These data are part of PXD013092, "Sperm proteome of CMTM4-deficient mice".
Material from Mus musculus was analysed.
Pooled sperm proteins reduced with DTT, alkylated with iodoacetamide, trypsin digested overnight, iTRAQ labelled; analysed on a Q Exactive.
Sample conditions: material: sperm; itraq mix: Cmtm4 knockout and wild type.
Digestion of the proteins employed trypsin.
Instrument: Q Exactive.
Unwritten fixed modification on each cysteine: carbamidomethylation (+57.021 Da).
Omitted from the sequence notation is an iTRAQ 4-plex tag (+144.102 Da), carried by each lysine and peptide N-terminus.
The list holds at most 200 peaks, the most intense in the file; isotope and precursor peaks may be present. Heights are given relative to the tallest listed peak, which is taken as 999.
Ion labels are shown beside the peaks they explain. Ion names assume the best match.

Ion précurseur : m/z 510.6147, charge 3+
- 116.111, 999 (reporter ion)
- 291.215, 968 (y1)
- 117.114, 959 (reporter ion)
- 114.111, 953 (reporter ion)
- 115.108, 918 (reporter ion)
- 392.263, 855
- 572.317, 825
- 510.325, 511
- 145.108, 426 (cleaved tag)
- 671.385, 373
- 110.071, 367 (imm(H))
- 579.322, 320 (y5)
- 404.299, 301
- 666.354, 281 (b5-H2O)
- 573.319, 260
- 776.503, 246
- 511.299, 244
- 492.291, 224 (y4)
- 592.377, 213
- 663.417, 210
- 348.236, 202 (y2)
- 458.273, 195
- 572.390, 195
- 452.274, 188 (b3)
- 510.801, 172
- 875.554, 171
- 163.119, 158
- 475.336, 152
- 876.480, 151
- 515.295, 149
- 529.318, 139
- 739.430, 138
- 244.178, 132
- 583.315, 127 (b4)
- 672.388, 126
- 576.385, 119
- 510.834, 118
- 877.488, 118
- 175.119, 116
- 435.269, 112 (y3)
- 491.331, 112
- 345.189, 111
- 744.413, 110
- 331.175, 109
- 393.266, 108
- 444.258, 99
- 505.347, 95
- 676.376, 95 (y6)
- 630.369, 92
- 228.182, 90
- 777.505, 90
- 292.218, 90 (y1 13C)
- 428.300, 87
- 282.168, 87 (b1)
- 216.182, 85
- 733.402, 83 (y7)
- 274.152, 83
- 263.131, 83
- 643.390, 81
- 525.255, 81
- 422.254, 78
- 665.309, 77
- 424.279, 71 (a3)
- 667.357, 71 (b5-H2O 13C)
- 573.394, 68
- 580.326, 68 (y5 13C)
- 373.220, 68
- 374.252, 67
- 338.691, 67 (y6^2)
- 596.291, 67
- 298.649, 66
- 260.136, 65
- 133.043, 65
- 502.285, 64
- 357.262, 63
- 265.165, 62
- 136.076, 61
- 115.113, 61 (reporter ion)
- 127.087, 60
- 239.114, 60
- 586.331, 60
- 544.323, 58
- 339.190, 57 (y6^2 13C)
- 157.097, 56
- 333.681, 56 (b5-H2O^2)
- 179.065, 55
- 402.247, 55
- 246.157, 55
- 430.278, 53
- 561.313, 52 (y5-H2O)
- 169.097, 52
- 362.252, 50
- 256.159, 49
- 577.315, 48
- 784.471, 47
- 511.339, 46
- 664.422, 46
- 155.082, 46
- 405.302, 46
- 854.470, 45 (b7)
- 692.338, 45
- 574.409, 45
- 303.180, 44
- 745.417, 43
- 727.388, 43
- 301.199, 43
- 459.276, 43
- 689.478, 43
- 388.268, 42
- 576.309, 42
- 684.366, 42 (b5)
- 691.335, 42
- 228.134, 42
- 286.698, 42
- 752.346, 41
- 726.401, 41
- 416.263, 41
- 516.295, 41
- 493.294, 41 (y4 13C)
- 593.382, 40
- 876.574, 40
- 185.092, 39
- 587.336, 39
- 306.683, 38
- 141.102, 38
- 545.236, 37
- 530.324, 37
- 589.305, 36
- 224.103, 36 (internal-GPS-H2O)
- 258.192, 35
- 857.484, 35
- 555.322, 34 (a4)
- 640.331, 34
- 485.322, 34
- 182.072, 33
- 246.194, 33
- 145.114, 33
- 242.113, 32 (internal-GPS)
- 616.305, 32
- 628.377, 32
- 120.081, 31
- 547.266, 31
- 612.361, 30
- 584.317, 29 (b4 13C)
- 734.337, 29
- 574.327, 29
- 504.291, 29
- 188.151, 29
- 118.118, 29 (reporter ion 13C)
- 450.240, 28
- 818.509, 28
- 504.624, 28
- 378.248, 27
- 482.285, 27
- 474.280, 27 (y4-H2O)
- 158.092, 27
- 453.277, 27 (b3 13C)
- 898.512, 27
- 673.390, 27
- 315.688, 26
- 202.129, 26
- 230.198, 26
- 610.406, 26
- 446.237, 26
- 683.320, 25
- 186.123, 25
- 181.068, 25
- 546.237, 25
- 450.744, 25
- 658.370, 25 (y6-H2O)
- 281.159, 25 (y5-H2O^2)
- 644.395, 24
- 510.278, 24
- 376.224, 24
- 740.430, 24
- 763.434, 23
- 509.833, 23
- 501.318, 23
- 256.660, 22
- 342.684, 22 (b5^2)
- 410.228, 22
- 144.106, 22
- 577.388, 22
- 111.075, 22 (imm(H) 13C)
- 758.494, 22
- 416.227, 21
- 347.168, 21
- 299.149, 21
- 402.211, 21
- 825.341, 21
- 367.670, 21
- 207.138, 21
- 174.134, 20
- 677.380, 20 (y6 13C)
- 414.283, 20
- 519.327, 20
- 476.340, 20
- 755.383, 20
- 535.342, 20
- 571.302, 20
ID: HGLMTLGPSGSGK
Posterior probability: 99%
Theoretical neutral mass: 1528.8275 Da
Error: -3.4 ppm
Share of listed intensity explained: 40%
Backbone bonds with an ion: 11 of 12
Observed mass: 1528.822 Da
Residues the ladder does not order: G2-L3